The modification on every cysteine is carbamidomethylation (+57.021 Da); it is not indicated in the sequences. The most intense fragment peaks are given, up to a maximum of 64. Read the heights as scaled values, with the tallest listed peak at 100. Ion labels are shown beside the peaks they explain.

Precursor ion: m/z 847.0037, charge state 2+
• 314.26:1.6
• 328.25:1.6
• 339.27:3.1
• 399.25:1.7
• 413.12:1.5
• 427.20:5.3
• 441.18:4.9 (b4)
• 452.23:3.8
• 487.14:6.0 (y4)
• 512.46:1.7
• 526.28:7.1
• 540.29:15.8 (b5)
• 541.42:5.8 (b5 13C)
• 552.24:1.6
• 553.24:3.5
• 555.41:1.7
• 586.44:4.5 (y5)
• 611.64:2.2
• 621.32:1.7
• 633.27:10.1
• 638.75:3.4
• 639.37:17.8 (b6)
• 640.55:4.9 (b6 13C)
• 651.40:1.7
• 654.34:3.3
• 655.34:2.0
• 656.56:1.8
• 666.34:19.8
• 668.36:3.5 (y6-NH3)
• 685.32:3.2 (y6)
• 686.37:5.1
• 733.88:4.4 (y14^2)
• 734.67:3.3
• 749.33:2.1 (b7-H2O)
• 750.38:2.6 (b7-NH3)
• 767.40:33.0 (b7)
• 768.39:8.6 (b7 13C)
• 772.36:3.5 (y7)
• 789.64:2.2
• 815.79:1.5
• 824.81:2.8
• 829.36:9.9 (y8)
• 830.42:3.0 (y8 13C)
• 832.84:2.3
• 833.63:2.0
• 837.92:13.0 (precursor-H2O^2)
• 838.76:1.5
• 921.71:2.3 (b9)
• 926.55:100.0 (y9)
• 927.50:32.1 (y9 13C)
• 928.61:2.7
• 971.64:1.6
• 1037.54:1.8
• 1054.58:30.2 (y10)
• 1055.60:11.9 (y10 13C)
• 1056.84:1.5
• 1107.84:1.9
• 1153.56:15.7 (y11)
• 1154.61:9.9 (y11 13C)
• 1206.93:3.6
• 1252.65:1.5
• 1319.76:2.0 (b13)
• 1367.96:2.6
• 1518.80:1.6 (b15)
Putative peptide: IIVDVVQPGSVVLQAR
Match confidence: 99%
PTMs: none
Calculated monoisotopic mass: 1691.9934 Da
Error: -0.3 ppm
Bonds covered: 12 of 15

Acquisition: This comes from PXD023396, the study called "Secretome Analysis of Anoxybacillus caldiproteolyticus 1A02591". Sampled organism(s): Thermaerobacillus caldiproteolyticus. Recorded for this sample: strain: 1A02591; material: culture supernatant (secretome); medium: casein medium (0.3% casein, 0.2% yeast extract, artificial seawater, pH 7.5); time: 12 h growth at 55°C; extract: TCA/acetone precipitated proteins, trypsin digest; genome: JAEILW000000000. For digestion, trypsin was used. The instrument was LTQ Orbitrap Elite, and the fragmentation method was CID. Fragment masses are of low resolution, good to about 0.5 m/z.